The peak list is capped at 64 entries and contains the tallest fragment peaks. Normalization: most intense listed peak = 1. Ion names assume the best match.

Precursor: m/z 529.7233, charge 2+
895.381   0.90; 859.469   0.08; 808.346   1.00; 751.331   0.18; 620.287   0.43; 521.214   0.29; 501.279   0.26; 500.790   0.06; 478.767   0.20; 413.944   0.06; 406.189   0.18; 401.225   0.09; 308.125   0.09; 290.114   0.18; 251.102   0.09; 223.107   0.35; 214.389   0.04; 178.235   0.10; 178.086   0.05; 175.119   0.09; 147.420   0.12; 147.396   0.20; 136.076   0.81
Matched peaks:
175.119,y1 +R
406.189,y3 +C(cam)A
521.214,y4 +D
620.287,y5 +V
751.331,y6 +M
808.346,y7 +G
895.381,y8 +S
251.102,b2 +YS
308.125,b3 +G
290.114,b3-H2O
223.107,a2
136.076,imm Y
ID: YSGMVDC(cam)AR
Match confidence: 99%
PTMs: carbamidomethylation on C7; Calculated monoisotopic mass: 1057.4321 Da; Mass error: -0.1 ppm; Bonds covered: 7 of 8; Protein: Congested-like trachea protein (LOC113497194, A0A7E5VVQ7); Location: 147-155; Precursor neutral mass: 1057.432 Da; Order not shown by the fragments: C7-A8

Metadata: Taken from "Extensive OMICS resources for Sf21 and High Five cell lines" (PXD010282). Species in the dataset: Spodoptera frugiperda and Trichoplusia ni. Recorded for this sample: strain: High Five; material: cells; extract: tryptic peptides, high pH reversed-phase prefractionated; method: MaxQuant Andromeda peak list, HCD FTMS. The protease here was trypsin. Peaks come from MaxQuant's processed lists, in which most multiply charged fragments are given as 1+.